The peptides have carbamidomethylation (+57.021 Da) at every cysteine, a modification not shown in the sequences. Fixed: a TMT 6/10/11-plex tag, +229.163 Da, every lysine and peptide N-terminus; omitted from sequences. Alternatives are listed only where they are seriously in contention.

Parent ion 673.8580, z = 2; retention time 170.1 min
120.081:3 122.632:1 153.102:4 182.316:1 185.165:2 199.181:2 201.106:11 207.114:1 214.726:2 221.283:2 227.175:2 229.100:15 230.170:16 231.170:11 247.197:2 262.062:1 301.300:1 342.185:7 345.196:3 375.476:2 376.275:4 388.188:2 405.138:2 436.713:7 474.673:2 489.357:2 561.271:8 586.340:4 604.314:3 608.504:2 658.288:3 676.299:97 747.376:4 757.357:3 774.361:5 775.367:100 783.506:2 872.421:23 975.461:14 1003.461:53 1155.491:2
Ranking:
- DTDDVPMILV, probability 0.99
PTMs: only the fixed ones
Chemical formula: C56[13C]4H100N11[15N]O20S
Intensity explained: 87%
Backbone bonds with an ion: 7 of 9
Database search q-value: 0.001
Termini: one end was not made by the enzyme
Residues the ladder does not order: T2-D3, L9-V10
Peak assignments: 231.170 (y2), 345.196 (b1), 561.271 (b3), 676.299 (b4), 775.367 (b5), 872.421 (b6), 1003.461 (b7), 658.288 (b4-18), 757.357 (b5-18), 747.376 (a5), 975.461 (a7), 199.181 (int. IL-28), 201.106 (int. PM-28), 227.175 (int. IL), 229.100 (int. PM), 342.185 (int. PMI), 230.170 (intact tag)

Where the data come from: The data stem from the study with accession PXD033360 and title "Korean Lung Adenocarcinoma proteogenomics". Species of origin: Homo sapiens. Recorded for this sample: material: lung tissue; clinical group: never-smoker lung adenocarcinoma without EGFR or ALK alteration; extract: tryptic peptides, high-pH reversed-phase fraction, global proteome; fraction: 12. The protease used was trypsin. Data were collected with HCD fragmentation on Q Exactive.